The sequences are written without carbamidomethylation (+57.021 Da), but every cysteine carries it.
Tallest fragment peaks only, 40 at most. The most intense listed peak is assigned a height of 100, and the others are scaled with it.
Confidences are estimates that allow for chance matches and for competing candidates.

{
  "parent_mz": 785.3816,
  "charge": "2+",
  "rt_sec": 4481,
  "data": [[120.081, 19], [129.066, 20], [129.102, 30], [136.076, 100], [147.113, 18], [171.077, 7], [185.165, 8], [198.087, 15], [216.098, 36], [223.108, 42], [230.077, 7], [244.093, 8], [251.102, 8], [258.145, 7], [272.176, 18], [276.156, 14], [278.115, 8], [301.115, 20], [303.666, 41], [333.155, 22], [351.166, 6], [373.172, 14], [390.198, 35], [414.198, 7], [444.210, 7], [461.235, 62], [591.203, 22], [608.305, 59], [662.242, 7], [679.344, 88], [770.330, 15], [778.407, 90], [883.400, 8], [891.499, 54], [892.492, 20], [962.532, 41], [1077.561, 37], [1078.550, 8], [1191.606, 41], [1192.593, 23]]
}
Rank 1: GASYNDALVAFANEK
ID confidence: very high
Modifications: none
Formula: C69H104N18O24
Calculated monoisotopic mass: 1568.7471 Da
Precursor error: +1.0 ppm
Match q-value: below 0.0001
Protein match: Multiple sugar-binding protein (msmE, Q00749)
Position in protein: 253-267
Observed mass: 1568.749 Da
Residues the ladder does not order: G1-A2
Fragment assignments: 120.081 -> imm(F), 129.066 -> b2, 129.102 -> y1-H2O, 136.076 -> imm(Y), 147.113 -> y1, 198.087 -> b3-H2O, 216.098 -> b3, 223.108 -> internal-SY-CO, 230.077 -> internal-ND, 244.093 -> internal-NE, 251.102 -> internal-SY, 258.145 -> y2-H2O, 276.156 -> y2, 278.115 -> internal-YN, 301.115 -> internal-NDA, 333.155 -> internal-FAN, 373.172 -> y3-NH3, 390.198 -> y3, 414.198 -> internal-NDAL, 444.210 -> y4-NH3, 461.235 -> y4, 591.203 -> b6-NH3, 608.305 -> y5, 662.242 -> b7-NH3, 679.344 -> y6, 778.407 -> y7, 891.499 -> y8, 962.532 -> y9, 1077.561 -> y10, 1191.606 -> y11

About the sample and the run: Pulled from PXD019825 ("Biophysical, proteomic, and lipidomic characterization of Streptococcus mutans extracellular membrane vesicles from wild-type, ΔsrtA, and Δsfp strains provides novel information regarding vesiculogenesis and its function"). Material from Streptococcus mutans serotype C was analysed. Enzymatic digestion was performed using trypsin. Spectra from Q Exactive HF.